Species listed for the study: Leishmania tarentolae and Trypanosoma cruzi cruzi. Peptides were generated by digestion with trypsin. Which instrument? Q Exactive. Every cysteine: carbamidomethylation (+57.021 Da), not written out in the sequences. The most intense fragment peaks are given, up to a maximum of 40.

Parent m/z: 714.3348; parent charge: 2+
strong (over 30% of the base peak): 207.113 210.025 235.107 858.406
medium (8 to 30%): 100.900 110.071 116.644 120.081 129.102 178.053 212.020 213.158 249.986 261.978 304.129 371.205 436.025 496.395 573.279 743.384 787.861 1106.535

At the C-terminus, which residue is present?
Lysine, written K.

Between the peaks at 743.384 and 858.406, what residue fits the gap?
Peak-to-peak difference 115.022; matches aspartate (D), residue mass 115.027.

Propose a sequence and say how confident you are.
SFSTFDGLAMHSK, probability 99%

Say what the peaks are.
* 371.21 = y_3 +HSK
* 573.28 = y_5 +AM
* 743.38 = y_7 +GL
* 858.41 = y_8 +D
* 1106.54 = y_10 +TF
* 235.11 = b_2 +SF
* 129.10 = y_1-H2O
* 304.13 = b_3-H2O
* 207.11 = a_2
* 110.07 = Imm-H
* 120.08 = Imm-F

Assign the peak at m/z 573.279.
m/z 573.279 = y_5; the last 5 residues (AMHSK), charge 1+.

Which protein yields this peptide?
Putative RNA editing complex protein MP63 (C3747_285g30, A0A2V2VE99, Trypanosoma cruzi), residues 459 to 471; number of other genes with the same peptide: 3.

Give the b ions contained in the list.
b2.